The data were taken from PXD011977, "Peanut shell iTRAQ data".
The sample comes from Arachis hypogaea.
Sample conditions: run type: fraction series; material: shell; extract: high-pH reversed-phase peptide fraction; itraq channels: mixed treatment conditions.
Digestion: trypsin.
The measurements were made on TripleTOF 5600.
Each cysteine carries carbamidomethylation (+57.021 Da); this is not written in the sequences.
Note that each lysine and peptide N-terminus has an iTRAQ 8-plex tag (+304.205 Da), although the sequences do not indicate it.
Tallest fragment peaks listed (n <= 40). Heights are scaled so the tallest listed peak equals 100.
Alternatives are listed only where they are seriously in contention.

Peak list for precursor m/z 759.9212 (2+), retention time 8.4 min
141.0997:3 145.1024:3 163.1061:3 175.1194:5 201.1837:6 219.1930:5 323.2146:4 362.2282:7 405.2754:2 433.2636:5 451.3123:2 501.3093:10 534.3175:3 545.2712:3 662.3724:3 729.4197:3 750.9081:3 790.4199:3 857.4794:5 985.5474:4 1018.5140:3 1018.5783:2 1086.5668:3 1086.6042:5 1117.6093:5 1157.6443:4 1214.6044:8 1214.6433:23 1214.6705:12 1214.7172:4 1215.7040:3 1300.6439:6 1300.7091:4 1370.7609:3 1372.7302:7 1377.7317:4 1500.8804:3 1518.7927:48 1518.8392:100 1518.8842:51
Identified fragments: 175.1194: y_1 +R, 501.3093: y_4 +VQV, 729.4197: y_6 +VE, 857.4794: y_7 +Q, 985.5474: y_8 +Q, 1086.6042: y_9 +T, 1157.6443: y_10 +A, 362.2282: b_1 +G, 433.2636: b_2 +A, 534.3175: b_3 +T, 662.3724: b_4 +Q, 790.4199: b_5 +Q, 1117.6093: b_8 +VEV, 405.2754: a_2, 750.9081: p-H2O 2+, 1518.8392: p
Possible sequences:
#1 GATQQVEVQVR (almost certain)
Mods: only the fixed ones | Theoretical neutral mass: 1517.8469 Da | Intensity explained: 44% | Bonds covered: 8 of 10 | Observed mass: 1517.828 Da